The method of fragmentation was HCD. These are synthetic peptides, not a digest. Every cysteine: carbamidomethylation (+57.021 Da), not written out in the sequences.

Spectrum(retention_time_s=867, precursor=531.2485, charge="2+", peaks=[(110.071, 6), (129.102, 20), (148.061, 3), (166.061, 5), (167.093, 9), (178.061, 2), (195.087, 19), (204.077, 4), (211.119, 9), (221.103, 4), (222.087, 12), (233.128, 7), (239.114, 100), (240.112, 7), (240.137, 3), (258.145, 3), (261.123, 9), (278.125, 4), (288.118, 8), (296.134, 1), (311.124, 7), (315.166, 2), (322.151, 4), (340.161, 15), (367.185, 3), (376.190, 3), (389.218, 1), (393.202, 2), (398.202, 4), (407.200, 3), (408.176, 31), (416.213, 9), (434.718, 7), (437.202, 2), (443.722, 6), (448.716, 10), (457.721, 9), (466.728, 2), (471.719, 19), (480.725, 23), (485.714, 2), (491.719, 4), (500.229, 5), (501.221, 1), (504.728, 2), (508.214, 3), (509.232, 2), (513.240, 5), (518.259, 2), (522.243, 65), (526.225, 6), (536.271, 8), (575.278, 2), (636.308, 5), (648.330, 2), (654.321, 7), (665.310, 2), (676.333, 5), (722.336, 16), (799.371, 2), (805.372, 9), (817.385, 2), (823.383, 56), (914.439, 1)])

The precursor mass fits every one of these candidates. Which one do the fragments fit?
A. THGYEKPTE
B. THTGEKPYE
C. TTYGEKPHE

The answer is B. The b and y ion matches total 8 for A, 15 for B and 4 for C.

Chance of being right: 99%
Peak assignments:
ion	m/z
H immonium	110.07
y1	148.06
a2	211.12
b2-H2O	221.10
internal PY-CO	233.13
b2	239.11
internal EK	258.15
internal PY	261.12
internal HTG-H2O	278.13
internal TGE	288.12
internal HTG	296.13
y2	311.12
internal GEK	315.17
b3-H2O	322.15
b3	340.16
b7-H2O++	367.19
b7++	376.19
internal KPY	389.22
y3	408.18
internal TGEK	416.21
b8-H2O++	448.72
b8++	457.72
y8-H2O++	471.72
y8++	480.73
b5-H2O	508.21
y4-H2O	518.26
prec-H2O++	522.24
b5	526.23
y4	536.27
b6-H2O	636.31
b6	654.32
y5	665.31
y6	722.34
y7-H2O	805.37
y7	823.38
b8	914.44